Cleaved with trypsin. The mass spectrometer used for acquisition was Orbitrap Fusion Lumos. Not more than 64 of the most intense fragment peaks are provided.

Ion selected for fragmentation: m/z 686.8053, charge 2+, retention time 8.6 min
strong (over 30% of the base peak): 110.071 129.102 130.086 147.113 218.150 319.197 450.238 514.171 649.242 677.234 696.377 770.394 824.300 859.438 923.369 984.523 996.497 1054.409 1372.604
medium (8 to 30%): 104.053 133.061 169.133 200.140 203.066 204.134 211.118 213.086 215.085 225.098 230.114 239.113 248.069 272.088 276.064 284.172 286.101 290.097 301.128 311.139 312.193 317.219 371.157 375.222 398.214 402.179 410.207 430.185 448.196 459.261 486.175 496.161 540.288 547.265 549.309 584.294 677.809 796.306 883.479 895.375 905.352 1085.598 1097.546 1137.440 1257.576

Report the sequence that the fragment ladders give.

Taking the precursor at m/z 686.8053 with its charge of 2+, we get a neutral mass of 1371.596 Da.

y series, read from the C-terminus, beginning at water plus a proton (19.018):
y1 147.113: +128.095 = K
y2 218.150: +71.037 = A
y3 319.197: +101.047 = T
y4 450.238: +131.041 = M
y5 549.309: +99.071 = V
y6 696.377: +147.068 = F
y7 859.438: +163.061 = Y
y8 996.497: +137.059 = H
y9 1097.546: +101.049 = T
y10 1257.576: +160.030 = C(+57.02)
Subtracting the last y ion from MH+: 115.03 = D

b series, read from the N-terminus, starting from a proton (1.007):
b2 276.064: +275.057 = possibly C(+57.02) + D
b4 514.171: +238.107 = possibly H + T
b5 677.234: +163.063 = Y
b6 824.300: +147.066 = F
b7 923.369: +99.069 = V
b8 1054.409: +131.040 = M
Gap from the last b ion to MH+ - H2O: 300.18 = a gap, not read here

The matched peptide is DC[Carbamidomethyl]THYFVMTAK, calculated mass 1371.595 Da.

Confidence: 0.99
Annotation:
104.05  M immonium
110.07  H immonium
129.10  y1-H2O
130.09  y1-NH3
147.11  y1
200.14  y2-H2O
211.12  int(TH-CO)
218.15  y2
239.11  int(TH)
248.07  a2
276.06  b2
301.13  int(HY)
311.14  int(YF)
319.20  y3
402.18  int(THY)
410.21  int(YFV)
448.20  int(HYF)
450.24  y4
486.18  a4
496.16  b4-H2O
514.17  b4
547.27  int(HYFV)
549.31  y5
649.24  a5
677.23  b5
696.38  y6
796.31  a6
824.30  b6
859.44  y7
895.38  a7
905.35  b7-H2O
923.37  b7
996.50  y8
1054.41  b8
1097.55  y9
1137.44  b9-H2O
1257.58  y10
1372.60  precursor